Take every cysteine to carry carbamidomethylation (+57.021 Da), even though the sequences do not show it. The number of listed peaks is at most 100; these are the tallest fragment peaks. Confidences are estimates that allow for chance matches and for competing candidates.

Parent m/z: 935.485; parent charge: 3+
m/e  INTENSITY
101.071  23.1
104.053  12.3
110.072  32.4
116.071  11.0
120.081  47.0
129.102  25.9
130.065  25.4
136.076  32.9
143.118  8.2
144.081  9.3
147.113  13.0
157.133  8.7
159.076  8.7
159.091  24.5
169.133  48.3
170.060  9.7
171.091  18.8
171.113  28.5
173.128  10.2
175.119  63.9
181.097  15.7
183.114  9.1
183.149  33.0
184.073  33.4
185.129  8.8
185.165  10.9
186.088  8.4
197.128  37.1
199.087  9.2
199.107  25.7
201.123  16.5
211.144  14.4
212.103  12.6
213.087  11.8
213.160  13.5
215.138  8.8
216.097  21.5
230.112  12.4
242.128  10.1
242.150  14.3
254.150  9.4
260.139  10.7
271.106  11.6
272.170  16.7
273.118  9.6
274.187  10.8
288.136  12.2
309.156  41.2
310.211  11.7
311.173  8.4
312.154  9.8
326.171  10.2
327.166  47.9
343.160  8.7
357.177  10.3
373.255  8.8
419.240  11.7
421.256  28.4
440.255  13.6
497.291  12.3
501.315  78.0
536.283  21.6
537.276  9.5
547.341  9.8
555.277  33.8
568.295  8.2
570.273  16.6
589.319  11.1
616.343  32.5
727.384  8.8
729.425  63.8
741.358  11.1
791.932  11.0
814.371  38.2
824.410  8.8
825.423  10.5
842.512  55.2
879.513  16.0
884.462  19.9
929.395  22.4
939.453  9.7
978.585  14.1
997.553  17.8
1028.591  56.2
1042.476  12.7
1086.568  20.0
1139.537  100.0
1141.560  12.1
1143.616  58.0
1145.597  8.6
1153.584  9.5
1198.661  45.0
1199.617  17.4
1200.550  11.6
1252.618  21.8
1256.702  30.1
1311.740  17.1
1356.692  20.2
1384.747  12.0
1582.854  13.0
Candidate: IVFHPE[Methyl]FLSSANPVLPLDYDDFVR (85%); else none of these (15%)
PTMs: methylation on E6
Formula: C133H194N30O37
Calculated mass: 2803.4221 Da
Bond coverage: 15 of 23
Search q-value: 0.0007
Protein match: Glycogen [starch] synthase (gsy-1, O93869)
Protein's organism: Neurospora crassa
Measured neutral mass: 2803.433 Da
Residues whose order the peaks leave open: I1-V2, F3-H4, P5-F7, S9-N12, Y19-D20
Annotated peaks: 110.072 = Imm-H; 120.081 = Imm-F; 136.076 = Imm-Y; 175.119 = y1; 185.165 = a2; 213.160 = b2; 273.118 = internal SAN; 274.187 = y2; 310.211 = internal PVL; 311.173 = internal NPV; 326.171 = internal PLD; 421.256 = y3; 497.291 = b4; 536.283 = y4; 570.273 = y9²⁺; 727.384 = b13²⁺; 814.371 = y6; 884.462 = b7; 929.395 = y7; 997.553 = b8; 1042.476 = y8; 1139.537 = y9; 1252.618 = y10; 1356.692 = b12

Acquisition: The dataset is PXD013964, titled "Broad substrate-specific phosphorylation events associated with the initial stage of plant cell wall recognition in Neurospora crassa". Material from Neurospora crassa was analysed. Recorded for this sample: strain: FGSC 2489; genotype: wild type; medium: Vogel's salts, pre-grown on 2% sucrose; treatment: glucomannodextrins; dose: 2 mM; time: 2 minute. The proteins underwent trypsin digestion. Acquired on Q Exactive.